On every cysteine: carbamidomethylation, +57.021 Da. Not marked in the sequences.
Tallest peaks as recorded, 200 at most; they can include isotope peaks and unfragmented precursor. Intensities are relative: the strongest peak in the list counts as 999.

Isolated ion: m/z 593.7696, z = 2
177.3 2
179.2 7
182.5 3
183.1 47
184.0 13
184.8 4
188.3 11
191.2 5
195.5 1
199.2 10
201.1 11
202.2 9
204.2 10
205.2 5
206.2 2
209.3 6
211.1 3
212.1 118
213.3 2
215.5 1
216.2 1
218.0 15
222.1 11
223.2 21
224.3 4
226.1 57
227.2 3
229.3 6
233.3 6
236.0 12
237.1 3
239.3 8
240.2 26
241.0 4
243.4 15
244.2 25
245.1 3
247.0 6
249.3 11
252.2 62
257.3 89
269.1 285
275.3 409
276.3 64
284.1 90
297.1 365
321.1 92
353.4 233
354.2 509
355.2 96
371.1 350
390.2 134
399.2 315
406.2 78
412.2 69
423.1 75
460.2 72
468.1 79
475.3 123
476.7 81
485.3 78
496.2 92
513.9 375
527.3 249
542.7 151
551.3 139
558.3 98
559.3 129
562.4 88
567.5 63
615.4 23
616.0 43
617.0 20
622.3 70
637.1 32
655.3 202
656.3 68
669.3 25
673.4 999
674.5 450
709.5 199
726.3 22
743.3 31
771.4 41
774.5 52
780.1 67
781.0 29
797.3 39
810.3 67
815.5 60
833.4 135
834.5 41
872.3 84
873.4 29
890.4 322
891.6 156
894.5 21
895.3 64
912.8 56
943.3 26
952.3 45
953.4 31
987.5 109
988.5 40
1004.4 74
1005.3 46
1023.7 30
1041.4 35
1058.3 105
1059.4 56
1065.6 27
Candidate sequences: {"(fo)-GPNGCPWDKK": "high, 90%"}
Mods: formylation on the N-terminus
Formula: C51H75N15O16S
Calculated monoisotopic mass: 1185.5237 Da
Precursor mass error: +0.8 ppm
Cleavages seen: 7 of 9
Species: Bacillus subtilis
Precursor neutral mass: 1185.525 Da
Ion assignments: 673.4 (y5) | 354.2 (b4) | 674.5 (y5 13C) | 275.3 (y2) | 297.1 (b3) | 890.4 (y7) | 269.1 (a3) | 891.6 (y7 13C) | 551.3 (y9++) | 833.4 (y6) | 390.2 (y3) | 559.3 (y4-NH3) | 987.5 (y8-NH3) | 558.3 (y4-H2O) | 355.2 (b4 13C) | 496.2 (b5-H2O) | 257.3 (y2-H2O) | 1004.4 (y8) | 895.3 (b8-NH3) | 183.1 (b2) | 1005.3 (y8 13C) | 834.5 (y6 13C) | 988.5 (y8-NH3 13C) | 797.3 (b7)

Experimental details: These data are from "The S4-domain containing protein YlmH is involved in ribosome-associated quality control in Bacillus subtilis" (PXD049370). The sample material stems from Bacillus subtilis subsp. subtilis str. 168. The sample: strain: 168; material: cells; medium: LB; extract: anti-FLAG affinity pull-down, in-gel tryptic digest. Proteolysis was carried out with trypsin. The experiment used Q Exactive Plus as its mass spectrometer. Fragments were measured at unit resolution, so match them within 0.5 m/z.